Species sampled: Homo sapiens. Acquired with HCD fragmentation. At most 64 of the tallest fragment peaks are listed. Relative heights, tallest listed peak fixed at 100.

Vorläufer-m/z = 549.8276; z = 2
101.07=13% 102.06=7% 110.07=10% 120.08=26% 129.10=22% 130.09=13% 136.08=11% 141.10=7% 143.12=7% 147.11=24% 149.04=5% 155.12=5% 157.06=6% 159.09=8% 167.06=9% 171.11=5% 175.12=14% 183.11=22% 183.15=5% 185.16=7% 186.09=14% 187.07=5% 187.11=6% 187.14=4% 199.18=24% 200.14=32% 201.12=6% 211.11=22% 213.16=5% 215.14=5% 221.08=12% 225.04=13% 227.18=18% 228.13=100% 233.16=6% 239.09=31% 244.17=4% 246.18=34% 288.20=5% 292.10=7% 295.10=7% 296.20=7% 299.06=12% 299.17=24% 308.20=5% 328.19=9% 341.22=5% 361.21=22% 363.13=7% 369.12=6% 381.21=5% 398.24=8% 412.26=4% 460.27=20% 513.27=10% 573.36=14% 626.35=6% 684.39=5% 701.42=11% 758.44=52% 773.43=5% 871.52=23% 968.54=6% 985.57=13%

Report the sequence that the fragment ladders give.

Precursor m/z = 549.8276, charge = 2+, neutral mass = 1097.641 Da.

Start at 19.018 (water plus a proton) and follow the y series from the C-terminus:
y1 147.11: +128.09 = K
y2 246.18: +99.07 = V
y3 361.21: +115.03 = D
y4 460.27: +99.06 = V
y5 573.36: +113.09 = L/I
y6 701.42: +128.06 = Q
y7 758.44: +57.02 = G
y8 871.52: +113.08 = L/I
y9 985.57: +114.05 = N
End of the y ladder to MH+: 113.08 = L/I

Stepping through the b ions from the N-terminus, beginning from a proton (1.007):
b2 228.13: +227.12 = a mass that would fit A + R, or L/I + N, or Q + V
b3 341.22: +113.09 = L/I
b4 398.24: +57.02 = G

Peptide match INIGQLVDVK; calc. mass 1097.644 Da. The mass differences alone cannot distinguish L from I.

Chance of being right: 0.99
Fragment matches:
mz,ion
101.07,imm(Q)
129.10,y1-H2O
130.09,y1-NH3
143.12,internal IG-CO
147.11,y1
171.11,internal IG
185.16,internal LV-CO
186.09,internal GQ
200.14,a2
211.11,b2-NH3
213.16,internal LV
228.13,b2
246.18,y2
299.17,internal IGQ
328.19,internal LVD
341.22,b3
361.21,y3
381.21,b4-NH3
398.24,b4
412.26,internal IGQL
460.27,y4
573.36,y5
684.39,y6-NH3
701.42,y6
758.44,y7
871.52,y8
968.54,y9-NH3
985.57,y9